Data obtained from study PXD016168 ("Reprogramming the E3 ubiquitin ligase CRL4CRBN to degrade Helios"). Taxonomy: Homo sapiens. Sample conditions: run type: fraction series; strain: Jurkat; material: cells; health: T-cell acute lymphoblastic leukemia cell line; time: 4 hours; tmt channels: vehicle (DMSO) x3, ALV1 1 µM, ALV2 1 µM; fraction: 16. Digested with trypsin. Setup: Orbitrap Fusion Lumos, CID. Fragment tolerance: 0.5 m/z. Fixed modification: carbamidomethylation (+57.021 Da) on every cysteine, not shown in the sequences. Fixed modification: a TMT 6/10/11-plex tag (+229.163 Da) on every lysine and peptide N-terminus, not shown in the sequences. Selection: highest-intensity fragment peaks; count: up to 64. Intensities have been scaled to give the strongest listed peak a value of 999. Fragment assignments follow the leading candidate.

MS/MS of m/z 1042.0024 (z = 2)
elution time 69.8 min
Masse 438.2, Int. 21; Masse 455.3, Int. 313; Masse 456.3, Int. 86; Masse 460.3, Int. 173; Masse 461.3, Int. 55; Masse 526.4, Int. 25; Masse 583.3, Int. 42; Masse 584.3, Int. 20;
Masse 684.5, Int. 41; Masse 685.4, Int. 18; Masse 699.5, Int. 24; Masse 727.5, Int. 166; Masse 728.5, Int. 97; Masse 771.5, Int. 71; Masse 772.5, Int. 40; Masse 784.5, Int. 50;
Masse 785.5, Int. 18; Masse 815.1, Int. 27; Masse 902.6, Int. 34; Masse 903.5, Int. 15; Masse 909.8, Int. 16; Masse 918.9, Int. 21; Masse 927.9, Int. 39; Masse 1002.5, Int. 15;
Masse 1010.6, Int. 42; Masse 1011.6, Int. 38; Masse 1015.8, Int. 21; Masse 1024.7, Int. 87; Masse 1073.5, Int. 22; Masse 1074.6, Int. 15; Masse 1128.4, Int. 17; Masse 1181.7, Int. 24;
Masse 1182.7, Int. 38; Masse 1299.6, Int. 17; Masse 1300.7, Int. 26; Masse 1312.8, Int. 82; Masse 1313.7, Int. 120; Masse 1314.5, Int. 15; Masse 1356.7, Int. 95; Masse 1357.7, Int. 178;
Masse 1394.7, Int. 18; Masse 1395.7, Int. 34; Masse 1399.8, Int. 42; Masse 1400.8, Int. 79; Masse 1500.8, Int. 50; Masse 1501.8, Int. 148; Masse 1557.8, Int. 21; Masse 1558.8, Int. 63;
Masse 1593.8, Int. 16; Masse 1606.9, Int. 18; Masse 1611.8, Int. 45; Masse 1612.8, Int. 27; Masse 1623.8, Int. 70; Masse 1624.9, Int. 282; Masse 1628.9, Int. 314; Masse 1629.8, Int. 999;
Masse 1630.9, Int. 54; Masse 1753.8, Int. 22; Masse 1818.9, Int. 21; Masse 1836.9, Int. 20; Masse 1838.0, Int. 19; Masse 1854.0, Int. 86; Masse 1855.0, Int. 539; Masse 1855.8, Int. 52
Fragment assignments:
455.3  y4
526.4  y5
583.3  y6
684.5  y7
771.5  y8
902.6  y9
1073.5  y11
1356.7  y14
1623.8  y17
460.3  b2
727.5  b5
784.5  b6
1010.6  b8
1181.7  b10
1312.8  b11
1399.8  b12
1500.8  b13
1557.8  b14
1628.9  b15
1854.0  b17
438.2  y4-NH3
1611.8  b15-NH3
1836.9  b17-NH3
699.5  a5
456.3  y4 M+1
461.3  b2 M+1
584.3  y6 M+1
685.4  y7 M+1
728.5  b5 M+1
772.5  y8 M+1
785.5  b6 M+1
903.5  y9 M+1
1074.6  y11 M+1
1612.8  b15-NH3 M+1
1838.0  b17-NH3 M+1
Putative peptide: TEPGIGPEGNMSTGAPQPN, high
Formula: C84[13C]4H140N23[15N]O32S; Theoretical neutral mass: 2081.9891 Da; Matched intensity: 43%; Source protein: AT-rich interactive domain-containing protein 1A (ARID1A, O14497); Residues: 1290-1308; Organism: Homo sapiens; Measured neutral mass: 2081.990 Da; Order not shown by the fragments: T1-E2, P3-I5, P7-E8, G9-N10, P16-Q17, P18-N19